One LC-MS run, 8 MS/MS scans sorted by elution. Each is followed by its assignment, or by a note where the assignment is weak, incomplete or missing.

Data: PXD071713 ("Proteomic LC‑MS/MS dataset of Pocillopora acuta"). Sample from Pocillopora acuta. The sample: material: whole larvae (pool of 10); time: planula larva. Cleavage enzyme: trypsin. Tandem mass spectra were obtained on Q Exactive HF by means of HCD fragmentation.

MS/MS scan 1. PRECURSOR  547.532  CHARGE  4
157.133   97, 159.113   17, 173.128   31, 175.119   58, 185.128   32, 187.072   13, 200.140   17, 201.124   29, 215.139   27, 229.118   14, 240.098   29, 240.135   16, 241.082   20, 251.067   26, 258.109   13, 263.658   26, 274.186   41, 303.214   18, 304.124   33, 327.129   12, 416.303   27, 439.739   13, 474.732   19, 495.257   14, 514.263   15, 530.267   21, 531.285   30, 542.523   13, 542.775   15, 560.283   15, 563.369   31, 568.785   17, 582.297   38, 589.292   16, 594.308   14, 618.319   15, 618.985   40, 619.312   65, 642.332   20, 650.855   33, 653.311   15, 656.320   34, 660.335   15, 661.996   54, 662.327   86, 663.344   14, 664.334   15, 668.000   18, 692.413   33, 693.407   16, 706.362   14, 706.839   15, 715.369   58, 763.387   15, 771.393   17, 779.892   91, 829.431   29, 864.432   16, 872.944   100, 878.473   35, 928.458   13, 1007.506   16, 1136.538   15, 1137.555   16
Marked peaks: 175.119 (y1 +R), 274.186 (y2 +V), 530.267 (y8^2), 594.308 (y9^2 +K), 650.855 (y10^2 +L), 715.369 (y11^2 +E), 779.892 (y12^2 +E), 829.431 (y13^2 +V), 872.944 (y14^2 +S), 582.297 (y14^3), 668.000 (y16^3 +EQ), 185.128 (b2 +AL), 514.263 (y4-H2O), 642.332 (y10-NH3^2), 706.362 (y11-H2O^2), 864.432 (y14-NH3^2), 928.458 (y15-NH3^2), 157.133 (a2), 542.775 (parent-H2O^4), 201.124 (int(VE-CO)), 229.118 (int(VE)), 240.098 (int(EQ-H2O)), 258.109 (int(EQ))
Rank 1: ALEQSVEELKRQNEEEVR isolated at M+1 (prob. 99%)
Modified residues: none | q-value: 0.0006 | Protein match: Myosin motor domain-containing protein (pdam_00004233, A0A3M6UH47) | Order not shown by the fragments: A1-L2, E3-Q4, R11-E16

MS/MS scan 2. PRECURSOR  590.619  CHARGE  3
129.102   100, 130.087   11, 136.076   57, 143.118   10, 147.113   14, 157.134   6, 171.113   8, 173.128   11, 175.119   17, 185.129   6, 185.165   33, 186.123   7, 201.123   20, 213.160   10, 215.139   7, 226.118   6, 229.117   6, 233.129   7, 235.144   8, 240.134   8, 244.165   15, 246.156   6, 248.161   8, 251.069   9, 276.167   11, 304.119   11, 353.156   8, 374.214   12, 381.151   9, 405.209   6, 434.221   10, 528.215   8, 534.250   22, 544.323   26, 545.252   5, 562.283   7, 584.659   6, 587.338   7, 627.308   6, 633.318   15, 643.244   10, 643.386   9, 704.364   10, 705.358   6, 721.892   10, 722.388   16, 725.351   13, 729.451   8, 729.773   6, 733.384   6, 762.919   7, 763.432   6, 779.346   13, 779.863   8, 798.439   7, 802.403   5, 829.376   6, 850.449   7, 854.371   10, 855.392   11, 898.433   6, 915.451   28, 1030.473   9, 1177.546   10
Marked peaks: 175.119 (y1 +R), 276.167 (y2 +T), 405.209 (y3 +E), 534.250 (y4 +E), 633.318 (y5 +V), 704.364 (y6 +A), 915.451 (y8 +PN), 1030.473 (y9 +D), 1177.546 (y10 +F), 779.346 (y14^2), 213.160 (b2 +LV), 855.392 (b8), 898.433 (y8-NH3), 185.165 (a2), 381.151 (int(DAGH))
Rank 1: LVDAGHFDPNAVEETR (prob. 99%)
Modified residues: none | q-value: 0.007 | Termini: one end was not made by the enzyme | Order not shown by the fragments: L1-V2, D3-H6, P9-N10

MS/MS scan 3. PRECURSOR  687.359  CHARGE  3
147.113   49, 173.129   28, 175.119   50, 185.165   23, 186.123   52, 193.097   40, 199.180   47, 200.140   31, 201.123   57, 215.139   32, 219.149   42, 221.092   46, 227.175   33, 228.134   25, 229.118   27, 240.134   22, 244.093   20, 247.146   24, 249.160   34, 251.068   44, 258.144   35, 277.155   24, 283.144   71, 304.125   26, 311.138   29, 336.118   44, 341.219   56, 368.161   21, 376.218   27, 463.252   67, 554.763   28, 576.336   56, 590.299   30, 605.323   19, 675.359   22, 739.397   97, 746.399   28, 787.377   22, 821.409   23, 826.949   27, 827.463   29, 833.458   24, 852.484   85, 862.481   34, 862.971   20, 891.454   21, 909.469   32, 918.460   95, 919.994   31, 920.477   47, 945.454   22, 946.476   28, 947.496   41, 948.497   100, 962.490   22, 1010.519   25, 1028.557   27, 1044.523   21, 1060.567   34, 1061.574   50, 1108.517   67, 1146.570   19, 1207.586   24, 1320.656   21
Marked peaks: 147.113 (y1 +K), 376.218 (y3 +TQ), 463.252 (y4 +S), 576.336 (y5 +I), 739.397 (y6 +Y), 852.484 (y7 +L), 826.949 (y14^2), 862.481 (y15^2 +A), 919.994 (y16^2 +D), 948.497 (y17^2 +G), 221.092 (b2 +YG), 336.118 (b3 +D), 1108.517 (b10), 554.763 (b10^2), 1207.586 (b11 +V), 1320.656 (b12 +L), 258.144 (y2-NH3), 193.097 (a2), 244.093 (int(GDA))
Rank 1: YGDAFLRGNNVLYISTQK isolated at M+1 (prob. 99%)
Modified residues: none | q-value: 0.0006 | Order not shown by the fragments: F5-N10, T16-Q17

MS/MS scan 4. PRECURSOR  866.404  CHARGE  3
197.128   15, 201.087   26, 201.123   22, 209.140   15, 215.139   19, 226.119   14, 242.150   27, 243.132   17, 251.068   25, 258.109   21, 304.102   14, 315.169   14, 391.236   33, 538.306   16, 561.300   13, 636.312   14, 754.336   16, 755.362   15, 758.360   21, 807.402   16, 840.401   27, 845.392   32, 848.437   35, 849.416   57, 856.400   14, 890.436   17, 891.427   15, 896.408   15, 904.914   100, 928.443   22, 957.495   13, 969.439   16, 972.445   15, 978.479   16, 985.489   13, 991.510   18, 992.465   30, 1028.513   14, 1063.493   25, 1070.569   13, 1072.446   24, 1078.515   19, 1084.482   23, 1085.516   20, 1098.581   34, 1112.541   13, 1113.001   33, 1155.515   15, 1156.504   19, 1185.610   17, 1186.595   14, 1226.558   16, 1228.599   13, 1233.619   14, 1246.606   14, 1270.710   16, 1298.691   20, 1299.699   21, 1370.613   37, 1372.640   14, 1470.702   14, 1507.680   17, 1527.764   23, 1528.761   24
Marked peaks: 758.360 (y8), 845.392 (y9 +S), 992.465 (y10 +F), 1063.493 (y11 +A), 1226.558 (y12 +Y), 1370.613 (y14 +GS), 1507.680 (y15 +H), 754.336 (y15^2), 856.400 (y17^2 +GF), 904.914 (y18^2 +P), 1084.482 (y21^2 +PFD), 1113.001 (y22^2 +G), 242.150 (b3 +LGA), 896.408 (y18-NH3^2), 226.119 (int(GPA)), 258.109 (int(GAE))
Rank 1: LGAEGPFDPGFHGSYAFSGCTGPAPR isolated at M+2 (prob. 90%)
Protein match: ILEI/PANDER domain-containing protein (pdam_00008832, A0A3M6URZ4)

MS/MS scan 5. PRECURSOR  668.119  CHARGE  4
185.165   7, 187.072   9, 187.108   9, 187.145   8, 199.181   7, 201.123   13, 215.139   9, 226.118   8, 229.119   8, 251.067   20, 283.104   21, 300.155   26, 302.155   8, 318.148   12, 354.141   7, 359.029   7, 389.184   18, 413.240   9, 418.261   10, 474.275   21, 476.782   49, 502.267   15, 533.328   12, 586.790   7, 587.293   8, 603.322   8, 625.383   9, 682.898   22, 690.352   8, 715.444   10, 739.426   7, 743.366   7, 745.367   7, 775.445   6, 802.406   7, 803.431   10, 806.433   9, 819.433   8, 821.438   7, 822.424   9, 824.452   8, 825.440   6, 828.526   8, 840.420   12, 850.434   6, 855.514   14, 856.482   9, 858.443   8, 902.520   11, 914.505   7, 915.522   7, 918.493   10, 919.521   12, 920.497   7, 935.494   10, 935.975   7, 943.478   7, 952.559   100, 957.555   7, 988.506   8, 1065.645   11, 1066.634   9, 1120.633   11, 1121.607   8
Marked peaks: 855.514 (y7), 952.559 (y8 +P), 476.782 (y8^2), 1065.645 (y9 +L), 533.328 (y9^2), 625.383 (y11^2 +AI), 682.898 (y12^2 +D), 187.072 (b2 +EG), 858.443 (b9), 745.367 (b15^2), 283.104 (b3-H2O), 354.141 (b4-H2O), 840.420 (b9-H2O), 586.790 (b12-H2O^2), 300.155 (int(ALD)), 413.240 (int(LDAI)), 587.293 (b12-H2O^2 iso1)
Rank 1: EGNASGKTLFNALDAILPPERPTKK isolated at M+2 (prob. 90%)
Modified residues: none | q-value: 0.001 | Order not shown by the fragments: E1-G2, N3-L9, F10-L13, P19-K25

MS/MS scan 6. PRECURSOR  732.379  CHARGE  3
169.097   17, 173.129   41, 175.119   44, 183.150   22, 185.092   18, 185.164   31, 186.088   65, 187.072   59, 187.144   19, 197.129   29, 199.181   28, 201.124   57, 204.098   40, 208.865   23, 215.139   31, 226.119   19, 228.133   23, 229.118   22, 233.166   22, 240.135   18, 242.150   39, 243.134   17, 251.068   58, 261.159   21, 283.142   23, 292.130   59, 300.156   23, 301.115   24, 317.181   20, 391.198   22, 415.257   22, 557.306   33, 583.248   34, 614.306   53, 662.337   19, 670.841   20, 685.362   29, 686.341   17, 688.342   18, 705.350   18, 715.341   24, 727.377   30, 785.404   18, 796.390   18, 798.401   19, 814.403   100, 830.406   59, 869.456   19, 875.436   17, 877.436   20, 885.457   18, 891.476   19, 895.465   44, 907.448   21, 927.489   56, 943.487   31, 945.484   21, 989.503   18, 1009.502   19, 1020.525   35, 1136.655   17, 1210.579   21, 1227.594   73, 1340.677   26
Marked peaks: 204.098 (y2 +QG), 317.181 (y3 +L), 557.306 (b6), 685.362 (b8 +GA), 814.403 (b9 +E), 927.489 (b10 +I), 1227.594 (b13 +NAD), 614.306 (b13^2), 1340.677 (b14 +I), 670.841 (b14^2), 875.436 (b17^2 +FVY), 186.088 (y2-H2O), 187.072 (y2-NH3), 300.156 (y3-NH3), 796.390 (b9-H2O), 1210.579 (b13-NH3), 785.404 (b16-NH3^2), 228.133 (int(VGA)), 301.115 (int(NAD)), 391.198 (int(VYQ))
Rank 1: KTGNGVGAEINADIFVYQLQG isolated at M+1 (prob. 90%)
Modified residues: none | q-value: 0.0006 | Order not shown by the fragments: K1-V6, G7-A8, N11-D13, F15-Y17, Q20-G21

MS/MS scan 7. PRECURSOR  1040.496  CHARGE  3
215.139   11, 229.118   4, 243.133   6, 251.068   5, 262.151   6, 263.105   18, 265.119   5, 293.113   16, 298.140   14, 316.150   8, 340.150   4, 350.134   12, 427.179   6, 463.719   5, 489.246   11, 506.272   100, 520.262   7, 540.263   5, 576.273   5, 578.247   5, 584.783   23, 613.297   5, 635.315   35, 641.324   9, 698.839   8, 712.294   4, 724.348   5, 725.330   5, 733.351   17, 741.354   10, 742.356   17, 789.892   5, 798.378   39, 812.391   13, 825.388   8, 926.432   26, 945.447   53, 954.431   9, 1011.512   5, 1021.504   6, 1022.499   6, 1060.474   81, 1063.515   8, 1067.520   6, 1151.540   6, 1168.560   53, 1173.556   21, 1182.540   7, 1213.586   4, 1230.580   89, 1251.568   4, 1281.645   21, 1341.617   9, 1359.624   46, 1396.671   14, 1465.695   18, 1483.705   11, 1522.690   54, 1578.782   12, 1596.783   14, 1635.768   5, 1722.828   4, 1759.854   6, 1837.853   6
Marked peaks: 262.151 (y2 +SR), 506.272 (y4 +PF), 635.315 (y5 +E), 798.378 (y6 +Y), 945.447 (y7 +F), 1060.474 (y8 +D), 1173.556 (y9 +I), 1230.580 (y10 +G), 1359.624 (y11 +E), 1522.690 (y12 +Y), 1635.768 (y13 +L), 215.139 (b2 +TL), 613.297 (b6), 741.354 (b7 +Q), 812.391 (b8 +A), 926.432 (b9 +N), 463.719 (b9^2), 520.262 (b10^2 +I), 1168.560 (b11 +E), 584.783 (b11^2), 1281.645 (b12 +I), 641.324 (b12^2), 1396.671 (b13 +D), 698.839 (b13^2), 1483.705 (b14 +S), 742.356 (b14^2), 1596.783 (b15 +L), 1759.854 (b16 +Y), 489.246 (y4-NH3), 1341.617 (y11-H2O), 1021.504 (b10-H2O), 1022.499 (b10-NH3), 1151.540 (b11-NH3), 576.273 (b11-NH3^2), 1465.695 (b14-H2O), 733.351 (b14-H2O^2), 1578.782 (b15-H2O), 789.892 (b15-H2O^2), 229.118 (int(ID)), 243.133 (int(IE)), 265.119 (int(YE-CO)), 293.113 (int(YE)), 298.140 (int(IDS-H2O)), 316.150 (int(IDS)), 350.134 (int(YEG))
Rank 1: TLSSSHQANIEIDSLYEGIDFYEPFSR isolated at M+1 (prob. 99%)
Modified residues: none | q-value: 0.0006 | Order not shown by the fragments: T1-L2, S3-H6, P24-F25, S26-R27

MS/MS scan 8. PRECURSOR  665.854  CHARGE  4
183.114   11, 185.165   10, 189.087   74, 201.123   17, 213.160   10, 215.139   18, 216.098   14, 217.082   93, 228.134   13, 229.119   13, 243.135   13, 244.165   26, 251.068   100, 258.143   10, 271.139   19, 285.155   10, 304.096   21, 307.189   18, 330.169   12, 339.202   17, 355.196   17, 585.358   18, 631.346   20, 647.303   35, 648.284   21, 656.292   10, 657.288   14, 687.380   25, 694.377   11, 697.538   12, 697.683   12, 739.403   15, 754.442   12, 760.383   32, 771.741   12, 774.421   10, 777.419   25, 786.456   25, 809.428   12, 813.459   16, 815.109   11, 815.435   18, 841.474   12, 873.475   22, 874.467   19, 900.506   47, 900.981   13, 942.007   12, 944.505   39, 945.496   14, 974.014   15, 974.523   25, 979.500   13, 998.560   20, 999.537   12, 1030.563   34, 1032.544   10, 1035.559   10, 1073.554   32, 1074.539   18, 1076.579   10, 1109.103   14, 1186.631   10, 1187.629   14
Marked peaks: 631.346 (y5), 760.383 (y6 +E), 873.475 (y7 +L), 944.505 (y8 +A), 1073.554 (y9 +E), 1186.631 (y10 +I), 900.506 (y15^2), 974.014 (y16^2 +M(ox)), 1030.563 (y17^2 +I), 687.380 (y17^3), 739.403 (y19^3 +GV), 777.419 (y20^3 +N), 815.109 (y21^3 +L), 217.082 (b2 +SE), 330.169 (b3 +L), 1074.539 (b10), 258.143 (y2-NH3), 841.474 (y14-NH3^2), 998.560 (y17-CH4SO^2), 942.007 (b17-NH3^2), 189.087 (a2), 185.165 (int(VI-CO)), 213.160 (int(VI)), 215.139 (int(TL)), 228.134 (int(LN)), 243.135 (int(EL)), 271.139 (int(NGV)), 285.155 (int(LNG)), 974.523 (y16^2 iso1), 1187.629 (y10 iso1)
Rank 1: SELNGVIM(ox)TLRDKIEALENELQK isolated at M+1 (prob. 70%); alternatively SELN(deam)GVIM(ox)TLRDKIEALENELQK (prob. 30%)
Protein match: Uncharacterized protein (pdam_00001018, A0A3M6T619)